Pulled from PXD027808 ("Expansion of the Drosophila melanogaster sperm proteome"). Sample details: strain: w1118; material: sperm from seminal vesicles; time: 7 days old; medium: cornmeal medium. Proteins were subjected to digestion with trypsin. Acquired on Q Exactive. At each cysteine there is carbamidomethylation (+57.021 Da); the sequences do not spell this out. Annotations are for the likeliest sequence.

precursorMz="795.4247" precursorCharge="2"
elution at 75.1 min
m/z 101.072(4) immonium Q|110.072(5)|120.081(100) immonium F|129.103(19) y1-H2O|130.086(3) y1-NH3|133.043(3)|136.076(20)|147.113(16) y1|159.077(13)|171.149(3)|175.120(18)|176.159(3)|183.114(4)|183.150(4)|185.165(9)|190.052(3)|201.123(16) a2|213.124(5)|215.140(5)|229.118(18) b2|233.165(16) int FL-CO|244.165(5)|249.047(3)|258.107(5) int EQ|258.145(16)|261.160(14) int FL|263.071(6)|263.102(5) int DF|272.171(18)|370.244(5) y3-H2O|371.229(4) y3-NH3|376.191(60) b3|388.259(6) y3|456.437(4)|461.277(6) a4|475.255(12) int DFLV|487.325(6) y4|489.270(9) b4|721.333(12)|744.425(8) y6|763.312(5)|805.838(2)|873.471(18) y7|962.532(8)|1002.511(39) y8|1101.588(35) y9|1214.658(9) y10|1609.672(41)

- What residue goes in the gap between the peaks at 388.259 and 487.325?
  The peaks are 99.066 apart, matching valine (V) with residue mass 99.068.

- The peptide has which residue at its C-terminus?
  K (lysine).

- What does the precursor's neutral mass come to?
  With 1.00728 as the proton mass, (m/z − 1.00728) × 2 = 1588.835 Da.

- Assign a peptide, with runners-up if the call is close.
  - LDFLVEEQEVQIK - 0.99

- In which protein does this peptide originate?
  Dynein-1, subspecies f (Dhc98D, Q9VAV5), residues 3871 to 3883; it is shared, with other genes numbering 1.

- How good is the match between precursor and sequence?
  Calculated m/z 795.4247 implies an error of 0.0 ppm.